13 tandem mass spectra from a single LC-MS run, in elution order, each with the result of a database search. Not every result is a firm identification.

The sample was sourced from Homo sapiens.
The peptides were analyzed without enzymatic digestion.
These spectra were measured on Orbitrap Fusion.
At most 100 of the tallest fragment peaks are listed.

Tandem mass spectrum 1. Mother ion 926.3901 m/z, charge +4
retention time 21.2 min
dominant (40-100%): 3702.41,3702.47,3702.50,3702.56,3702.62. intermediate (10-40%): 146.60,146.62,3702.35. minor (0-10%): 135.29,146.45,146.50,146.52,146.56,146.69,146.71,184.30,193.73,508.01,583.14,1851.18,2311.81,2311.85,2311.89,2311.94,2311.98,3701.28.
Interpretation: no reliable match

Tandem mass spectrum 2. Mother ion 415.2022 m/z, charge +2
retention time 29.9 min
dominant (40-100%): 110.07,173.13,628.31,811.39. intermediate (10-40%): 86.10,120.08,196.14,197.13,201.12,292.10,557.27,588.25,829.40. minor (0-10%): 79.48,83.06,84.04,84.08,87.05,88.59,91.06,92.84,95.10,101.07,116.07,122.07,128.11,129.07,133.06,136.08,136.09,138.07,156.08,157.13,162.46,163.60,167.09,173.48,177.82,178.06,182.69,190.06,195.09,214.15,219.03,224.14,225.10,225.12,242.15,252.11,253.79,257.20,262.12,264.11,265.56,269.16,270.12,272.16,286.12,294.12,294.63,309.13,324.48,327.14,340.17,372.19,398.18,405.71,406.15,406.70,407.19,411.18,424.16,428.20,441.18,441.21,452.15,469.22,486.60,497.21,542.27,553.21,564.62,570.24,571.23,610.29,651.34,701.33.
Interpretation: QLFNGHGG
Estimated probability: 99%
Cleavages seen: 6 of 7
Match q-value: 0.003
Source protein: Eukaryotic translation initiation factor 4 gamma 2 (EIF4G2, P78344)
Taxon: Homo sapiens
Order not fixed by the main ion series: none
Matched peaks: 84.04 is immonium Q-NH3, 86.10 is immonium L/I, 87.05 is immonium N, 101.07 is a1, 110.07 is immonium H, 120.08 is immonium F, 133.06 is y2, 214.15 is a2, 224.14 is b2-H2O, 225.12 is b2-NH3, 242.15 is b2, 252.11 is y3-H2O, 270.12 is y3, 286.12 is y6-NH3++, 294.63 is y6++, 309.13 is y4-H2O, 327.14 is y4, 340.17 is b6-H2O++, 372.19 is b3-NH3, 424.16 is y5-NH3, 441.18 is y5, 542.27 is b5-H2O, 571.23 is y6-NH3, 588.25 is y6, 701.33 is y7, 829.40 is precursor

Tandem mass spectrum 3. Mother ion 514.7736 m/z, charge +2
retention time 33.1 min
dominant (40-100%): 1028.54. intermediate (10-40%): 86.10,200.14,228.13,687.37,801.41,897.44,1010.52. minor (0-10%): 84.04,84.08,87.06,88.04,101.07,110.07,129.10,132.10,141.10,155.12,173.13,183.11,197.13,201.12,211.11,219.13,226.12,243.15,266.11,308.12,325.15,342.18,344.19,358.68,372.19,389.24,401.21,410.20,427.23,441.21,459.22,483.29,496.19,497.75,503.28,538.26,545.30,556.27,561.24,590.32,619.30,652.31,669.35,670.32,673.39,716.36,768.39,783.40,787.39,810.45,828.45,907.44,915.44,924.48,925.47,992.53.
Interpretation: NLNPSNKEL
Estimated probability: 98%
Cleavages seen: 7 of 8
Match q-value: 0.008
Source protein: E3 SUMO-protein ligase RanBP2 (RANBP2, P49792)
Taxon: Homo sapiens
Order not fixed by the main ion series: N1-L2
Matched peaks: 84.04 is immonium E-H2O, 84.08 is immonium K-NH3, 86.10 is immonium L/I, 87.06 is a1, 132.10 is y1, 200.14 is a2, 211.11 is b2-NH3, 228.13 is b2, 243.15 is internal NK, 325.15 is b3-NH3, 342.18 is b3, 344.19 is y6++, 372.19 is internal NKE, 389.24 is y3, 401.21 is y7++, 427.23 is internal PSNK, 459.22 is internal SNKE, 503.28 is y4, 556.27 is internal PSNKE, 590.32 is y5, 669.35 is y6-H2O, 687.37 is y6, 768.39 is b7, 783.40 is y7-H2O, 801.41 is y7, 897.44 is b8, 1028.54 is precursor

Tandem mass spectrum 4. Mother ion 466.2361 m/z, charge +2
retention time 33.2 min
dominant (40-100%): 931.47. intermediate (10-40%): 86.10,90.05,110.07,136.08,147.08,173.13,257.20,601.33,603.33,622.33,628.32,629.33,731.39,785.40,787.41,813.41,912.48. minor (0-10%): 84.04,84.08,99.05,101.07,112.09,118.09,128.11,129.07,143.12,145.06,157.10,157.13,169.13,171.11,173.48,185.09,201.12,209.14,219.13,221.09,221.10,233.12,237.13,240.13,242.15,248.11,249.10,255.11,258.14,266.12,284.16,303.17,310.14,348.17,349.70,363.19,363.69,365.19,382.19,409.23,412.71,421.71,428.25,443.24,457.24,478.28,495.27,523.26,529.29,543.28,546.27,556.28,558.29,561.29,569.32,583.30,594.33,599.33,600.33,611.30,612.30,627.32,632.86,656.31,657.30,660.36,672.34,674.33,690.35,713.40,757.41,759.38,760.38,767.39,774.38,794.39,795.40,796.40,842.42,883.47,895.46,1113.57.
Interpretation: GSIQHVYGA
Estimated probability: 95%
Cleavages seen: 7 of 8
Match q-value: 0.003
Source protein: TBC1 domain family member 22A (TBC1D22A, Q8WUA7)
Taxon: Homo sapiens
Order not fixed by the main ion series: G1-S2
Matched peaks: 84.04 is immonium Q-NH3, 86.10 is immonium L/I, 90.05 is y1, 101.07 is immonium Q, 110.07 is immonium H, 129.07 is y2-H2O, 136.08 is immonium Y, 145.06 is b2, 147.08 is y2, 240.13 is b3-H2O, 258.14 is b3, 310.14 is y3, 365.19 is internal QHV, 412.71 is b8-H2O++, 421.71 is b8++, 478.28 is internal IQHV, 495.27 is a5, 523.26 is b5, 546.27 is y5, 594.33 is a6, 622.33 is b6, 657.30 is y6-NH3, 674.33 is y6, 767.39 is b7-H2O, 785.40 is b7, 787.41 is y7, 842.42 is b8, 931.47 is precursor

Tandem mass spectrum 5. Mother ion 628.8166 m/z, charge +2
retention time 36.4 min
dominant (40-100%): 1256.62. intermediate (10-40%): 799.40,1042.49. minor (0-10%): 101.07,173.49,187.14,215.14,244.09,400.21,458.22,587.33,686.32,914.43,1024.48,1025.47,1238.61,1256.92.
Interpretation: TLQDPDGQRNL
Estimated probability: 90%
Cleavages seen: 4 of 10
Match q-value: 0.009
Source protein: CD83 antigen (CD83, Q01151)
Taxon: Homo sapiens
Order not fixed by the main ion series: T1-L2, P5-D6, G7-L11
Matched peaks: 101.07 is immonium Q, 187.14 is a2, 215.14 is b2, 400.21 is y7++, 458.22 is b4, 587.33 is y5, 799.40 is y7, 914.43 is y8, 1024.48 is y9-H2O, 1025.47 is y9-NH3, 1042.49 is y9, 1256.62 is precursor

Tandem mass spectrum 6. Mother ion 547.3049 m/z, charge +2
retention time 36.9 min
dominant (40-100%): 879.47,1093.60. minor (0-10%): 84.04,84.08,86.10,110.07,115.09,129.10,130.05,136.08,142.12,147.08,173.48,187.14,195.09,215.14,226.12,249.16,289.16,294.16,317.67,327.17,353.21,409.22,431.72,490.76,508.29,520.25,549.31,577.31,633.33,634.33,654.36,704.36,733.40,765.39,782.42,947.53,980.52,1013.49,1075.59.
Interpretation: ITPQTIHGVQ
Estimated probability: 95%
Cleavages seen: 5 of 9
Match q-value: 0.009
Source protein: Transcription factor Sp3 (SP3, Q02447)
Taxon: Homo sapiens
Order not fixed by the main ion series: T5-V9
Matched peaks: 84.04 is immonium Q-NH3, 86.10 is immonium L/I, 110.07 is immonium H, 130.05 is y1-NH3, 147.08 is y1, 187.14 is a2, 195.09 is internal HG, 215.14 is b2, 226.12 is internal PQ, 294.16 is internal HGV, 327.17 is internal TPQ, 409.22 is internal TIHG, 431.72 is y8-NH3++, 490.76 is y9++, 577.31 is internal PQTIH, 634.33 is internal PQTIHG, 654.36 is y6, 765.39 is y7-NH3, 782.42 is y7, 879.47 is y8, 947.53 is b9, 980.52 is y9, 1093.60 is precursor

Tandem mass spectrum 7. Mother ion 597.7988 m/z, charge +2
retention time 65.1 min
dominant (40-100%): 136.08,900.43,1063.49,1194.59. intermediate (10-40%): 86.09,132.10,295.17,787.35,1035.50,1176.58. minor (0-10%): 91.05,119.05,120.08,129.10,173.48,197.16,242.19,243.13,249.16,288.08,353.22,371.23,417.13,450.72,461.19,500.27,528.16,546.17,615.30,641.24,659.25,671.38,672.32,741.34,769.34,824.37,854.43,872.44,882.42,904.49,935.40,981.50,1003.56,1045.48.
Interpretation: unknown

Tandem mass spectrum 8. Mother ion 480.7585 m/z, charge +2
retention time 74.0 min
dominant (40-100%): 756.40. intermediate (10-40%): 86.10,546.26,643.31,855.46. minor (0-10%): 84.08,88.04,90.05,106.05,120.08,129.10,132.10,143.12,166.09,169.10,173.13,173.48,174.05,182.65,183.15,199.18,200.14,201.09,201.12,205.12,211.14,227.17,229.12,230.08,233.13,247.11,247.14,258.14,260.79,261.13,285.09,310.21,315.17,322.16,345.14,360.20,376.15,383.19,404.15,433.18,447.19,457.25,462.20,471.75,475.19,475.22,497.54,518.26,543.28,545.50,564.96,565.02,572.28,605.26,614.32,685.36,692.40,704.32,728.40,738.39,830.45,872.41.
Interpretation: VM(+15.99)LDAPLVS
Estimated probability: 98%
Cleavages seen: 7 of 8
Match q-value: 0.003
Source protein: StAR-related lipid transfer protein 13 (STARD13, Q9Y3M8)
Taxon: Homo sapiens
Order not fixed by the main ion series: V1-M2
Matched peaks: 86.10 is immonium L/I, 88.04 is y1-H2O, 106.05 is y1, 169.10 is internal AP, 183.15 is internal PL-CO, 201.12 is internal LD-CO, 205.12 is y2, 211.14 is internal PL, 229.12 is internal LD, 233.13 is internal M(+15.99)L-CO, 247.11 is b2, 261.13 is internal M(+15.99)L, 310.21 is internal PLV, 360.20 is b3, 376.15 is internal M(+15.99)LD, 447.19 is internal M(+15.99)LDA, 471.75 is precursor-H2O++, 475.22 is b4, 518.26 is a5, 546.26 is b5, 643.31 is b6, 692.40 is b7-CH4SO, 728.40 is a7, 738.39 is b7-H2O, 756.40 is b7, 855.46 is b8

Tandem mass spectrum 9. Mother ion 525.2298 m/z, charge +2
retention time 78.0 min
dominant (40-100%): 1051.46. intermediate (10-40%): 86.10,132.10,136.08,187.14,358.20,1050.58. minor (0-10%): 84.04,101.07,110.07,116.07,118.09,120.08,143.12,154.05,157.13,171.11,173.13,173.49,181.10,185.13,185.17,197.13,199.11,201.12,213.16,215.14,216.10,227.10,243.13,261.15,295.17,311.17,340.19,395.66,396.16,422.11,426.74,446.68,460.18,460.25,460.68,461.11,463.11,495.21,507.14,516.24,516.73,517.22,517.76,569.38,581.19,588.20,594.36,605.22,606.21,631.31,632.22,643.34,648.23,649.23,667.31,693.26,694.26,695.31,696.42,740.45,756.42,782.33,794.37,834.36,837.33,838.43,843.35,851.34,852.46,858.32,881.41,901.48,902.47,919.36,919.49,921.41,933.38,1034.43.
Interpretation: no peptide assigned

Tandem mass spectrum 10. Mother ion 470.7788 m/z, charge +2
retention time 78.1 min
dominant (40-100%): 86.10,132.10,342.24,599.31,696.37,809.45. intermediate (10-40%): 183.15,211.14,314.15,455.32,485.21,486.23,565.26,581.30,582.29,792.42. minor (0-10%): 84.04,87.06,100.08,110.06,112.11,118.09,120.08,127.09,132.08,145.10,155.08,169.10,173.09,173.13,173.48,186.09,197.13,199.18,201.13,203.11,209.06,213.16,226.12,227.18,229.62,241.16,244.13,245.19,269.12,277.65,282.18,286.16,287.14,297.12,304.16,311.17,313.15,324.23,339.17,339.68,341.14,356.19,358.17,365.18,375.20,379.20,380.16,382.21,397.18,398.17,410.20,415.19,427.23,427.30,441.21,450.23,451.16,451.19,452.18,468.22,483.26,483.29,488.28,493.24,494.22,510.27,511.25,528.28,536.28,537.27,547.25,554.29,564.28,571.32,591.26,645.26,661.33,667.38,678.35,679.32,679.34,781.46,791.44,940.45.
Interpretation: ATANQIPII
Estimated probability: 98%
Cleavages seen: 7 of 8
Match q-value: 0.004
Source protein: Muscleblind-like protein 1 (MBNL1, Q9NR56)
Taxon: Homo sapiens
Order not fixed by the main ion series: A1-T2
Matched peaks: 84.04 is immonium Q-NH3, 86.10 is immonium L/I, 87.06 is immonium N, 132.10 is y1, 145.10 is a2, 155.08 is b2-H2O, 173.09 is b2, 183.15 is internal IP-CO, 186.09 is internal AN, 211.14 is internal IP, 226.12 is b3-H2O, 227.18 is y2-H2O, 244.13 is b3, 245.19 is y2, 269.12 is internal TAN-H2O, 287.14 is internal TAN, 314.15 is internal ANQ, 324.23 is y3-H2O, 341.14 is b4-NH3, 342.24 is y3, 356.19 is internal NQI, 358.17 is b4, 415.19 is internal TANQ, 427.23 is internal ANQI, 455.32 is y4, 468.22 is b5-H2O, 486.23 is b5, 571.32 is a6, 581.30 is b6-H2O, 582.29 is b6-NH3, 599.31 is b6, 678.35 is b7-H2O, 679.34 is b7-NH3, 696.37 is b7, 781.46 is a8, 791.44 is b8-H2O, 792.42 is b8-NH3, 809.45 is b8

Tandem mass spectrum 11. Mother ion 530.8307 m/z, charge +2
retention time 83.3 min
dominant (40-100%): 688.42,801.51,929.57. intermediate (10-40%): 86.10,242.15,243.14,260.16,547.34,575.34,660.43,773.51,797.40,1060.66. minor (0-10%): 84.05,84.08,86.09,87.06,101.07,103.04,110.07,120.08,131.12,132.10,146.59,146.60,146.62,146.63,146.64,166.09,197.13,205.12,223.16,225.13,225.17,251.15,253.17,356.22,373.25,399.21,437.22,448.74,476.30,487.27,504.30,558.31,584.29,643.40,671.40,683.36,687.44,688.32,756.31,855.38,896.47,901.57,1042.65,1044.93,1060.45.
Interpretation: RLYAAIIQL
Estimated probability: 85%
Close rivals: SFRLALIQL (confidence 10%)
Cleavages seen: 5 of 8
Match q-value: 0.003
Source protein: mRNA export factor GLE1 (GLE1, Q53GS7)
Taxon: Homo sapiens
Order not fixed by the main ion series: R1-A4
Matched peaks for the leading candidate: 84.05 is immonium Q-NH3, 86.10 is immonium L/I, 101.07 is immonium Q, 132.10 is y1, 242.15 is y2-H2O, 243.14 is y2-NH3, 253.17 is b2-NH3, 260.16 is y2, 356.22 is y3-NH3, 373.25 is y3, 476.30 is a4, 487.27 is b4-NH3, 504.30 is b4, 547.34 is a5, 558.31 is b5-NH3, 575.34 is b5, 660.43 is a6, 671.40 is b6-NH3, 688.42 is b6, 773.51 is a7, 801.51 is b7, 901.57 is a8, 929.57 is b8, 1060.66 is precursor
Probably co-isolated: HLGEFVNVF/2 at m/z 531.28, with 166.09 is y1, 251.15 is b2, 437.22 is b4, 584.29 is b5, 683.36 is b6, 797.40 is b7, 896.47 is b8

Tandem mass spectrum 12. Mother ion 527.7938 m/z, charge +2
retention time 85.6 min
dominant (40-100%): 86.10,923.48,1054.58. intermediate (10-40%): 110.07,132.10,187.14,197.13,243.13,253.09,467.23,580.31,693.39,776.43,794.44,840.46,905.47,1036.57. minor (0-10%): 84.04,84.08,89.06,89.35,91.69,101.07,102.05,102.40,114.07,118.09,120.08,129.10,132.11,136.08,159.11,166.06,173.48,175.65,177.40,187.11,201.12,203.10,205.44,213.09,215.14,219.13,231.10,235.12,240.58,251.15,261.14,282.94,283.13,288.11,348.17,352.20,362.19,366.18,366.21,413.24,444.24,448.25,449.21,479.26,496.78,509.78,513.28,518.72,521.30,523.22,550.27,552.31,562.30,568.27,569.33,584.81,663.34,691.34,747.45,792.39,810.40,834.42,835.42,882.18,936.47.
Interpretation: SHELLLTEL
Estimated probability: 90%
Cleavages seen: 5 of 8
Order not fixed by the main ion series: S1-L4
Matched peaks: 84.04 is immonium E-H2O, 86.10 is immonium L/I, 102.05 is immonium E, 110.07 is immonium H, 132.10 is y1, 187.14 is internal LT-CO, 197.13 is internal LT-H2O, 203.10 is internal TE-CO, 213.09 is internal TE-H2O, 215.14 is internal LT, 231.10 is internal TE, 243.13 is y2-H2O, 261.14 is y2, 362.19 is y3, 449.21 is b4-H2O, 467.23 is b4, 552.31 is a5, 562.30 is b5-H2O, 580.31 is b5, 693.39 is b6, 776.43 is b7-H2O, 794.44 is b7, 905.47 is b8-H2O, 923.48 is b8, 1054.58 is precursor

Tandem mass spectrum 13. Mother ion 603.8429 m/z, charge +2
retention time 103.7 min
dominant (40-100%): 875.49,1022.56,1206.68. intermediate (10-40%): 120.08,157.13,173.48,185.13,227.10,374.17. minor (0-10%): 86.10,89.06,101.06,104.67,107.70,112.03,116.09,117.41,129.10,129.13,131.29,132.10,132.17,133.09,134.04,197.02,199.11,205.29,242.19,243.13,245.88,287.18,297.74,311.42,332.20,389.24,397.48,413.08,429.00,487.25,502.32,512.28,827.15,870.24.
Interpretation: ALFPEFLKEL
Estimated probability: 90%
Cleavages seen: 5 of 9
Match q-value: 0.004
Source protein: FHF complex subunit HOOK-interacting protein 1A (FHIP1A, Q05DH4)
Taxon: Homo sapiens
Order not fixed by the main ion series: A1-L2, P4-F6, K8-E9
Matched peaks: 86.10 is immonium L/I, 120.08 is immonium F, 132.10 is y1, 157.13 is a2, 185.13 is b2, 199.11 is internal PE-CO, 227.10 is internal PE, 242.19 is internal LK, 243.13 is y2-H2O, 332.20 is b3, 374.17 is internal FPE, 389.24 is y3, 487.25 is internal LFPE, 502.32 is y4, 875.49 is y7, 1022.56 is y8, 1206.68 is precursor